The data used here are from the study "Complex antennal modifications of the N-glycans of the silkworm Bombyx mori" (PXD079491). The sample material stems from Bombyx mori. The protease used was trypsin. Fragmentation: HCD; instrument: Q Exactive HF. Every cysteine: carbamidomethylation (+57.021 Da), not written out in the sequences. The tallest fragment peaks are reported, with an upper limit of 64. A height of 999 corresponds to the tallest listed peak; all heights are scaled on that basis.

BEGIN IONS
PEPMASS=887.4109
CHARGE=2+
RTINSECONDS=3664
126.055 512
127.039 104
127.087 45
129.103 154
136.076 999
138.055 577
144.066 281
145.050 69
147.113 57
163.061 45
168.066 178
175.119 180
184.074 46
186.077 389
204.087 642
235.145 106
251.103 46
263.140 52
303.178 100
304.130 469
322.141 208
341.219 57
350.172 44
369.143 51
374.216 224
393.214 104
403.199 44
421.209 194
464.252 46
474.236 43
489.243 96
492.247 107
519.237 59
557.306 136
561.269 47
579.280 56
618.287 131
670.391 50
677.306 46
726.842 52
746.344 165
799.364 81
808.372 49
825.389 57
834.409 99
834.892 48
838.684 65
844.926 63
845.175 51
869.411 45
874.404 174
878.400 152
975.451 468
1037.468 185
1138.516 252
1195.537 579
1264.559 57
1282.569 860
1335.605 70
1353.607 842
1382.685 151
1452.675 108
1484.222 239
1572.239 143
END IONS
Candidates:
* ASYVASGYTQQEDAGAR, 0.99
Modifications: none | Chemical formula: C74H112N22O29 | Error: +6.0 ppm | Intensity explained: 61% | Bonds covered: 14 of 16 | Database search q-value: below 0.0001 | Measured neutral mass: 1772.807 Da | Order taken from the database: A1-S2, G15-A16
Fragment matches: 136.076: imm(Y); 1282.569: y12; 1353.607: y13; 1195.537: y11; 304.130: b3-H2O; 975.451: y9; 1138.516: y10; 374.216: y4; 322.141: b3; 421.209: b4; 175.119: y1; 874.404: y8; 746.344: y7; 878.400: precursor-H2O^2; 618.287: y6; 1452.675: y14; 492.247: b5; 235.145: int(YV-CO); 393.214: a4; 303.178: y3; 489.243: y5; 799.364: b8; 1335.605: y13-H2O; 1264.559: y12-H2O; 579.280: b6; 263.140: int(YV); 726.842: y14^2; 808.372: y15^2; 561.269: b6-H2O; 677.306: y13^2; 464.252: a5; 251.103: int(SY); 350.172: int(SYV); 403.199: b4-H2O; 474.236: b5-H2O